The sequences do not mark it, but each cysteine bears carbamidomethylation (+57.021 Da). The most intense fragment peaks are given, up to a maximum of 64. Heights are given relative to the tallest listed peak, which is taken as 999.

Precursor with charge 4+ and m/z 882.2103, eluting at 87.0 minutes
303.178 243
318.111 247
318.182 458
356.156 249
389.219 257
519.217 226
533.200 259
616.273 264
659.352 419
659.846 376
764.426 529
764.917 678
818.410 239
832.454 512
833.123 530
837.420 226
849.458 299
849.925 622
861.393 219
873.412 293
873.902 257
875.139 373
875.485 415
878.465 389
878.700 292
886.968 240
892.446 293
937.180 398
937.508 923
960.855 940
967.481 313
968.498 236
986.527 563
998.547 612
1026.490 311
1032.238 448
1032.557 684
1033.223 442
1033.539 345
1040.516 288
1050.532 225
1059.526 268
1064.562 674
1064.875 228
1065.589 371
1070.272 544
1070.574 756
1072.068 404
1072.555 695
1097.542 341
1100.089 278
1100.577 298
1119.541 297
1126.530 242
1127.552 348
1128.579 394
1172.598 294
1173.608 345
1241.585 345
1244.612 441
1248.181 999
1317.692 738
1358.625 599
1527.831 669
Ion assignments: {"837.42": "y13++", "886.97": "y14++ +V", "986.53": "y16++ +AK", "1064.56": "y18++ +GV", "1100.09": "y19++ +A", "1248.18": "y22++ +PQA", "832.45": "y22+++", "875.14": "y23+++ +K", "937.18": "y25+++ +AD", "960.86": "y26+++ +A", "998.55": "y27+++ +L", "1032.24": "y28+++ +T", "318.11": "b3+ +DAM", "533.20": "b5+ +NT", "878.47": "y14-NH3++", "937.51": "y25+++ isotope"}
Candidate peptides:
1) DAMNTLAADKPQAAGVAKVFYRDIEQLTVYAR, 90%
Mods: none
Bond coverage: 12 of 31
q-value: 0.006
Protein: Extrinsic protein in photosystem II (Esi_0099_0089, D8LUC2)
Residues: 157-188
Precursor neutral mass: 3524.812 Da
Residues the ladder does not order: D1-M3, A8-D9, P11-A13, G15-V16, A17-K18, F20-R32

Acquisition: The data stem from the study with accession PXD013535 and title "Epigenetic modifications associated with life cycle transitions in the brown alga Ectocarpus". Organism: Ectocarpus siliculosus. Recorded for this sample: strain: Ec32; material: histones from isolated nuclei; extract: acid-extracted histones, SDS-PAGE gel band, protease digest. The digesting enzyme was trypsin. Instrument used: Q Exactive HF-X. Fragmentation used: HCD.